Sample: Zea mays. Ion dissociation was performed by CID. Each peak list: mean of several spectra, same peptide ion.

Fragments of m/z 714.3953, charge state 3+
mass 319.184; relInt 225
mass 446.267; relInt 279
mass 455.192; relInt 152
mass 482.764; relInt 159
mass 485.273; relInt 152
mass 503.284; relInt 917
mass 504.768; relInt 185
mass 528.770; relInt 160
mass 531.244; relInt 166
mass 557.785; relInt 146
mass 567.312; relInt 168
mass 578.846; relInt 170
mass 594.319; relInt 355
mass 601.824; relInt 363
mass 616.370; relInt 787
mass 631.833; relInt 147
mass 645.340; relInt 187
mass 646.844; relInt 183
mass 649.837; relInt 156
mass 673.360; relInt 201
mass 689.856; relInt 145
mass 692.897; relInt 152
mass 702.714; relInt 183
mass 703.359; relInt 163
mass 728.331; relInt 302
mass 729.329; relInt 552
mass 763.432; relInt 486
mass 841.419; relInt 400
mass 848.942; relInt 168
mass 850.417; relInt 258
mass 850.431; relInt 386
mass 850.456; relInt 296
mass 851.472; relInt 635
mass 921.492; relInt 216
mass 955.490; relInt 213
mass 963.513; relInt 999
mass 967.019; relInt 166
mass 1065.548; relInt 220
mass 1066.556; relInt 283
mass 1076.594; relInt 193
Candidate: SGLDHGLVAILGSASFLGGTLR [0.90]
Mods: none
Chemical formula: C95H157N27O29
Monoisotopic mass: 2140.1641 Da
Intensity explained: 54%
Bonds covered: 10 of 21
Stretches of unproven order: S1-A9, G19-R22
Fragment ions:
446.267 y4
485.273 y5-18
503.284 y5
504.768 y10^2
567.312 b12^2
601.824 b13-18^2
616.370 y6
673.360 y14-17^2
689.856 b15^2
763.432 y7
850.431 b9
850.456 y8
921.492 y9
963.513 b10
1065.548 y11
1066.556 y11+i
1076.594 b11